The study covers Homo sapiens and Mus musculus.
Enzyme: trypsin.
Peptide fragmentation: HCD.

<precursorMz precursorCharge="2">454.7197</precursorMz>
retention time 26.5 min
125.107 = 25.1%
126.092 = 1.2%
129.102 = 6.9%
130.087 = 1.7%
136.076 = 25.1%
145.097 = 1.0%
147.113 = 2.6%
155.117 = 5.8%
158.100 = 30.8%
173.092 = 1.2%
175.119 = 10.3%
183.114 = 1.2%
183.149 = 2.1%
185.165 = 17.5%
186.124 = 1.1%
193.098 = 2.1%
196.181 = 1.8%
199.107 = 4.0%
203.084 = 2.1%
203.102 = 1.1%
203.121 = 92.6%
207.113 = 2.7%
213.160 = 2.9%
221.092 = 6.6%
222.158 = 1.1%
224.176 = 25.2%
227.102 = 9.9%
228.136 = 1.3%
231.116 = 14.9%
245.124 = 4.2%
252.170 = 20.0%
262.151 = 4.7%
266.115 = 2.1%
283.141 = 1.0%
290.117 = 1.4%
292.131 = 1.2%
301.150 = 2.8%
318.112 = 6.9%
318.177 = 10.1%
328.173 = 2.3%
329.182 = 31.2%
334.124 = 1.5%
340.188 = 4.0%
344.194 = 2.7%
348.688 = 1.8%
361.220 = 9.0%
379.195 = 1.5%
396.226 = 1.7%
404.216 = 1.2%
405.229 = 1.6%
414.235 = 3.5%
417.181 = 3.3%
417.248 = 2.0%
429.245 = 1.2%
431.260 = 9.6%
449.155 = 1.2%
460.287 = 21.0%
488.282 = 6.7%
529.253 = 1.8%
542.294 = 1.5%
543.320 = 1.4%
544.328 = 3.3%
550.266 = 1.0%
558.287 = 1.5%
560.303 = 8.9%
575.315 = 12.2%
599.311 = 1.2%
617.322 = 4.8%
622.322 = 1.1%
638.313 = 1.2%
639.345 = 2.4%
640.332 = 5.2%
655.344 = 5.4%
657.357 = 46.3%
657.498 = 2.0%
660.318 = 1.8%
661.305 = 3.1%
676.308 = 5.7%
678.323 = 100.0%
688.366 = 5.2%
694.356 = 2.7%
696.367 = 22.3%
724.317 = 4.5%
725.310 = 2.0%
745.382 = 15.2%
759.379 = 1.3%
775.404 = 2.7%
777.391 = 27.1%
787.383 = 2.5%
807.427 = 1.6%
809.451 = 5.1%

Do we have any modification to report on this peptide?
None.

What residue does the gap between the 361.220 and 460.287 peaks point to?
The difference is 99.067, which corresponds to valine (V), residue mass 99.068.

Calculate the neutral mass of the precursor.
From (m/z − 1.00728) × 2 we get 907.425 Da.

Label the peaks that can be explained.
175.119  y1
203.084  int. VC
203.121  a2
231.116  b2
245.124  y2-17
262.151  y2
318.112  int. VCD
334.124  b3
344.194  y3-17
361.220  y3
417.181  int. VCDV
449.155  b4
460.287  y4
558.287  y5-17
575.315  y5
660.318  y6-18
678.323  y6
759.379  y7-18
777.391  y7

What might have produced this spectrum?
MVCDVVSR
Certainty: firm, 99%
Runners-up: none found

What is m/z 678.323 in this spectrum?
What appears at m/z 678.323 is y6, namely the last 6 residues (CDVVSR), charge 1+.

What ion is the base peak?
m/z 678.323 corresponds to y6, i.e. the last 6 residues (CDVVSR), charge 1+.

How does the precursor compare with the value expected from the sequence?
Theoretical m/z 454.7201; mass error -0.8 ppm.

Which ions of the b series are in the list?
b2, b3 and b4.